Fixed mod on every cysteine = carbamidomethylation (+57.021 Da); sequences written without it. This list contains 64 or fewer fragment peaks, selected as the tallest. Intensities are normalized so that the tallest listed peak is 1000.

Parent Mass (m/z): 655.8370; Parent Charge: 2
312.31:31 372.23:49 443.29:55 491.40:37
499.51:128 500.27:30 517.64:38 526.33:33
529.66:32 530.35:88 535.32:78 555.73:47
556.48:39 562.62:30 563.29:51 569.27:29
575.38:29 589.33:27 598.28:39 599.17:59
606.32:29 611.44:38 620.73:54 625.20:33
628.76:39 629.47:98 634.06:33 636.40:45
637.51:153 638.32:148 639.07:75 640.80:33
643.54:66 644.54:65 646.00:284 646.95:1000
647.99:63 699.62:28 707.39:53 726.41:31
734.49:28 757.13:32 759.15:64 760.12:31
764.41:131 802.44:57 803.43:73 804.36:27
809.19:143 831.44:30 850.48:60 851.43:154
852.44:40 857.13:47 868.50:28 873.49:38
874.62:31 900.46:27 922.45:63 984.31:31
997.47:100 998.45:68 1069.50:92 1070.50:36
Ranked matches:
  QIFASGGSSTLSR: 99%
Mods: none; Precursor error: -2.4 ppm; Intensity explained: 38%; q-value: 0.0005; Observed mass: 1309.659 Da; Residues whose order the peaks leave open: Q1-I2, G7-S8, S9-R13
Interpreted peaks: 646.95 is precursor-H2O^2+, 851.43 is y9, 764.41 is y8, 1069.50 is y11, 530.35 is b5-NH3, 922.45 is y10, 443.29 is b4-NH3, 707.39 is y7, 563.29 is y5, 372.23 is b3-NH3, 852.44 is y9 M+1, 1070.50 is y11 M+1

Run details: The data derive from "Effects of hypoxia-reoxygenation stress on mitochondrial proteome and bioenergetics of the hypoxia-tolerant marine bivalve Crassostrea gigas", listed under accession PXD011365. The sample derives from Magallana gigas. The sample: material: gill mitochondria; extract: phosphoprotein-enriched mitochondrial proteins. Digestion of the proteins employed trypsin. Fragments were measured at unit resolution, so match them within 0.5 m/z.